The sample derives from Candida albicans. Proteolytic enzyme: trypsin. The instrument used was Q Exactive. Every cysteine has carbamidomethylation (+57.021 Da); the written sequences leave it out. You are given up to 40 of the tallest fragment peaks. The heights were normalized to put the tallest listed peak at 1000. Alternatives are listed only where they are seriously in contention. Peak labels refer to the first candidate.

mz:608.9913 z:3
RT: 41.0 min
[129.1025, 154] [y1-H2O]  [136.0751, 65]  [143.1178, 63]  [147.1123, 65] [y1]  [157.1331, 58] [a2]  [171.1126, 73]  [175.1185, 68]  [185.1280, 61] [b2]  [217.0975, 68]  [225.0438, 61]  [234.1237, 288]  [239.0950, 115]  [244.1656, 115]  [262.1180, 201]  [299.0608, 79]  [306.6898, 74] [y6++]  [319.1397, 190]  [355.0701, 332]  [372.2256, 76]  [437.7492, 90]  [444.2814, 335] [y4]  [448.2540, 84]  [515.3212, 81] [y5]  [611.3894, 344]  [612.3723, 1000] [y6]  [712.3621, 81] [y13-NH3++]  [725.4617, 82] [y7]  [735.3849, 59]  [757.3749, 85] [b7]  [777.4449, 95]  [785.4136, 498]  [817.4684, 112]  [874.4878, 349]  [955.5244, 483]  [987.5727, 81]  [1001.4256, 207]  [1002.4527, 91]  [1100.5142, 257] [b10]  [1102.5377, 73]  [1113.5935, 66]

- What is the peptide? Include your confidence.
  IAEAKDEDEVIPAPTVK [99%]

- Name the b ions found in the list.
  b2, b7 and b10.

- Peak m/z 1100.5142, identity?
  Peak at m/z 1100.5142, assigned b10: the first 10 residues (IAEAKDEDEV), charge 1+.

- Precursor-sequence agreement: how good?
  The error is +0.2 ppm, given a calculated m/z of 608.9912.

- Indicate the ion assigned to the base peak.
  m/z 612.3723: y6, the last 6 residues (PAPTVK), charge 1+.